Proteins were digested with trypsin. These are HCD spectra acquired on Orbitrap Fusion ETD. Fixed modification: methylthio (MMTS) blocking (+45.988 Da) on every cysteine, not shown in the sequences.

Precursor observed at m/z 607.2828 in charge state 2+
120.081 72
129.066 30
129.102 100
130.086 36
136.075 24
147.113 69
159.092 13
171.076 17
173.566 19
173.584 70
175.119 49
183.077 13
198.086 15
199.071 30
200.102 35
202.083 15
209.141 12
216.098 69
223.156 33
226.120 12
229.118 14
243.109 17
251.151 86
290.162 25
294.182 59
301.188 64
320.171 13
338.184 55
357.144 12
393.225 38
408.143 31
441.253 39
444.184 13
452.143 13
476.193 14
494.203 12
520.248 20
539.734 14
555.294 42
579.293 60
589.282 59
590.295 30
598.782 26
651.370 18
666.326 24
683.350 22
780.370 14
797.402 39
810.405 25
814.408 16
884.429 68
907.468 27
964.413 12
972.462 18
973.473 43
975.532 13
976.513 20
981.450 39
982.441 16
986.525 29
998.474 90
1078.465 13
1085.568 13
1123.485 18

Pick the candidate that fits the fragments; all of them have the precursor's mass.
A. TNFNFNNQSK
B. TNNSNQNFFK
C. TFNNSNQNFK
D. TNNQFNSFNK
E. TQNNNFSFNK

Answer: B
The number of matched b and y ions is 4 for A, 9 for B, 2 for C, 4 for D and 1 for E.

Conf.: 0.99
Fragment ions: 120.081 = F immonium, 129.102 = y1-H2O, 130.086 = y1-NH3, 147.113 = y1, 198.086 = b2-H2O, 199.071 = b2-NH3, 216.098 = b2, 294.182 = y2, 441.253 = y3, 444.184 = NSNQ internal, 555.294 = y4, 666.326 = y5-NH3, 683.350 = y5, 780.370 = y6-NH3, 797.402 = y6, 884.429 = y7, 981.450 = y8-NH3, 998.474 = y8